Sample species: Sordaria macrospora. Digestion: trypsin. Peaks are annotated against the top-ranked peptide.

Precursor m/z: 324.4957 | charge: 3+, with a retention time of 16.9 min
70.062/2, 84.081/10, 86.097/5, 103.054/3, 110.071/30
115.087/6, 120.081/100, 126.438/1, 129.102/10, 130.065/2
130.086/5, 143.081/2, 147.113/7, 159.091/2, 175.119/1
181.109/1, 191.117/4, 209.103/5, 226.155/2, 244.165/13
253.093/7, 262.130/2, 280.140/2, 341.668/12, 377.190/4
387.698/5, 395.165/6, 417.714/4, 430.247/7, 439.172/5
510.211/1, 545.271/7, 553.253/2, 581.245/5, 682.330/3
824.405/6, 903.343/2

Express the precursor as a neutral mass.
Result 970.465 Da; calc: (m/z − 1.00728) × 3.

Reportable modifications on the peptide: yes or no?
No reportable modification.

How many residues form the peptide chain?
Peptide length = 8 residues.

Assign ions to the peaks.
m/z 84.081: Imm-K-NH3
m/z 110.071: Imm-H
m/z 115.087: internal-AA-CO
m/z 120.081: Imm-F
m/z 129.102: y1-H2O
m/z 130.086: y1-NH3
m/z 143.081: internal-AA
m/z 147.113: y1
m/z 159.091: Imm-W
m/z 181.109: internal-AH-CO
m/z 191.117: a2
m/z 209.103: internal-AH
m/z 226.155: y2-H2O
m/z 244.165: y2
m/z 253.093: internal-HD
m/z 280.140: internal-AAH
m/z 341.668: y5++
m/z 377.190: y6++
m/z 395.165: internal-AAHD
m/z 430.247: y3
m/z 439.172: internal-HDW
m/z 510.211: internal-AHDW
m/z 545.271: y4
m/z 682.330: y5
m/z 824.405: y7

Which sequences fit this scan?
FAAHDWPK (secure)

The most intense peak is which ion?
The ion Imm-F accounts for m/z 120.081: the immonium ion of phenylalanine.